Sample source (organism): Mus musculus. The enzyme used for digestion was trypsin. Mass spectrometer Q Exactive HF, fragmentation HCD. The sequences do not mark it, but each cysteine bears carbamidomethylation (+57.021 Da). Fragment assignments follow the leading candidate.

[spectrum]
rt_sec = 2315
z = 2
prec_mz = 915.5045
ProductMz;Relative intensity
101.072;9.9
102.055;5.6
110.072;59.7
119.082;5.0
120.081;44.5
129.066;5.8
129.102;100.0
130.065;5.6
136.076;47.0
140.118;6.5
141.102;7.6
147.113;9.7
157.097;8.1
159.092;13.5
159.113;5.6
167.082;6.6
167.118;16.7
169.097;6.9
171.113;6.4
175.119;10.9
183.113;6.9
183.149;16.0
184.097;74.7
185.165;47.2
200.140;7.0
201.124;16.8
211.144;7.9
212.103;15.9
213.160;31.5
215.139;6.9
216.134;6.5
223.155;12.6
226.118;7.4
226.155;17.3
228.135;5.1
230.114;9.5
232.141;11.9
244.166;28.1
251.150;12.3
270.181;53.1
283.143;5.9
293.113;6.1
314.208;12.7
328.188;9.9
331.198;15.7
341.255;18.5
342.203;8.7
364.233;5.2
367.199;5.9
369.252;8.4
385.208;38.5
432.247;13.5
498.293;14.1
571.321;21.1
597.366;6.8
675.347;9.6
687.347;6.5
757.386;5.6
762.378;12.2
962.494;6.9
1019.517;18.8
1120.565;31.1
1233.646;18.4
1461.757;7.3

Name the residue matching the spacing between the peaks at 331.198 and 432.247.
Spacing 101.049 -> threonine (T), residue mass 101.048.

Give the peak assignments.
y(1)-H2O 129.10
y(1) 147.11
imm. W 159.09
a(2) 185.17
b(2) 213.16
y(2)-H2O 226.16
y(2) 244.17
b(3) 270.18
y(3) 331.20
a(4) 341.26
b(4) 369.25
GVK(succ) internal 385.21
y(4) 432.25
IGVK(succ) internal 498.29
b(5) 597.37
y(6) 675.35
y(7) 762.38
y(9) 962.49
y(10) 1019.52
y(11) 1120.57
y(12) 1233.65
y(13) 1461.76

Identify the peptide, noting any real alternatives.
VIGVK(succ)LTGSLSGWTSPK 0.99

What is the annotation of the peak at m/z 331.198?
What appears at m/z 331.198 is y(3), namely the last 3 residues (SPK), charge 1+.